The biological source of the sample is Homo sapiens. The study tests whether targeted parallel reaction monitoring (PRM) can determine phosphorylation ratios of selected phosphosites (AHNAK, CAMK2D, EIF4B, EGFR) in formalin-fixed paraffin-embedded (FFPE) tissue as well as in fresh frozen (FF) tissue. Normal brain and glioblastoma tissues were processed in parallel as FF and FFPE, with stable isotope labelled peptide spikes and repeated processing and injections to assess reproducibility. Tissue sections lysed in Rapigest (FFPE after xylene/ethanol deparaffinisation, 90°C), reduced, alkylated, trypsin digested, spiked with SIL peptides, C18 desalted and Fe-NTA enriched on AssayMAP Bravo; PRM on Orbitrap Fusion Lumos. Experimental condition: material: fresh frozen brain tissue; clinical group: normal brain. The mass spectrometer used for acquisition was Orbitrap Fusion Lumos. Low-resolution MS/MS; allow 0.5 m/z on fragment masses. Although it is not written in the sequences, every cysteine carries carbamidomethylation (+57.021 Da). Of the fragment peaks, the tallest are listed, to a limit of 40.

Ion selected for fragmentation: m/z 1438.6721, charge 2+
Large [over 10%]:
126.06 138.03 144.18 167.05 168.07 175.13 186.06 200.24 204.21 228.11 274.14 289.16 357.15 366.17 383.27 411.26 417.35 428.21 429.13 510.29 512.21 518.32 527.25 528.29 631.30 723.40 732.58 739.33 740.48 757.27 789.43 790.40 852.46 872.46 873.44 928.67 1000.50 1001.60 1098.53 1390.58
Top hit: NLEAVETLGSTSTICSDKT[Phospho]GTLTQNR (weak); alternatively NLEAVETLGSTSTICSDKTGT[Phospho]LTQNR (very weak); alternatively NLEAVETLGSTSTICS[Phospho]DKTGTLTQNR (very weak)
Same sequence; the site is what is uncertain.
Annotation under the best match: y7 = 789.43, b4 = 428.21, y8-H3PO4 = 872.46, b2 = 228.11, y7 isotope = 790.40, y5 = 631.30, y9-H3PO4 = 1000.50, b5 = 527.25, y8-H3PO4 isotope = 873.44, b3 = 357.15, b4 isotope = 429.13, y4 = 518.32, y9 or b11-NH3 = 1098.53, b7-NH3 = 740.48, b4-NH3 = 411.26, y2 = 289.16, b7 = 757.27, y3 = 417.35, b8-H2O = 852.46, y9-H3PO4 isotope = 1001.60, b5-NH3 = 510.29, b7-H2O = 739.33, b5 isotope = 528.29, y6 = 732.58, y1 = 175.13